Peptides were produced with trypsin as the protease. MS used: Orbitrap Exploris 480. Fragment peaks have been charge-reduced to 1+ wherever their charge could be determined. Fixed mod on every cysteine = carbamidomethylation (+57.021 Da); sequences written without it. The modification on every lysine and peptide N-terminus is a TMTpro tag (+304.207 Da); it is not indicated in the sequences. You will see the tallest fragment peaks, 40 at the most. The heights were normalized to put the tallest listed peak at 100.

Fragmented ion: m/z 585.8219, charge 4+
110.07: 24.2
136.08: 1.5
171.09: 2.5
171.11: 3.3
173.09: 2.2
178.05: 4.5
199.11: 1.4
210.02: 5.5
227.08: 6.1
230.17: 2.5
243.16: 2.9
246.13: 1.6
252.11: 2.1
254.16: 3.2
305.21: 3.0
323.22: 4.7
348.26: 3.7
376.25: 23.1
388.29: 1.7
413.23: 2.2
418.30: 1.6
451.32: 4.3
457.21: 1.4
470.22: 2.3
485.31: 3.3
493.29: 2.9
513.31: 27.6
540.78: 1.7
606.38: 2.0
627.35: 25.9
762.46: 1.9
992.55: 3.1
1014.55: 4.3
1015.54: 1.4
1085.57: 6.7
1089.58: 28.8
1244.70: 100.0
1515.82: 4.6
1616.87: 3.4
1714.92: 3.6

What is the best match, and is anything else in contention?
AHNPTGVDPRPEQWK
Est. probability: 0.99

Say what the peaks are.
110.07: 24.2 imm. H
136.08: 1.5 unassigned
171.09: 2.5 unassigned
171.11: 3.3 int. PT-CO
173.09: 2.2 unassigned
178.05: 4.5 unassigned
199.11: 1.4 int. PT
210.02: 5.5 unassigned
227.08: 6.1 unassigned
230.17: 2.5 unassigned
243.16: 2.9 unassigned
246.13: 1.6 unassigned
252.11: 2.1 int. HN
254.16: 3.2 int. PR
305.21: 3.0 cleaved tag
323.22: 4.7 unassigned
348.26: 3.7 a1
376.25: 23.1 b1
388.29: 1.7 unassigned
413.23: 2.2 b5++
418.30: 1.6 unassigned
451.32: 4.3 y1
457.21: 1.4 unassigned
470.22: 2.3 int. PTGVD
485.31: 3.3 a2
493.29: 2.9 unassigned
513.31: 27.6 b2
540.78: 1.7 unassigned
606.38: 2.0 unassigned
627.35: 25.9 b3
762.46: 1.9 unassigned
992.55: 3.1 unassigned
1014.55: 4.3 unassigned
1015.54: 1.4 unassigned
1085.57: 6.7 unassigned
1089.58: 28.8 unassigned
1244.70: 100.0 y7
1515.82: 4.6 y10
1616.87: 3.4 y11
1714.92: 3.6 unassigned

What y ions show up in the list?
y1, y7, y10 and y11.

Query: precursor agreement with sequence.
The deviation from the calculated m/z of 585.8231 is -2.0 ppm.

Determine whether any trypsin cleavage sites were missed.
No, none.

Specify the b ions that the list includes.
b1, b2, b3 and b5.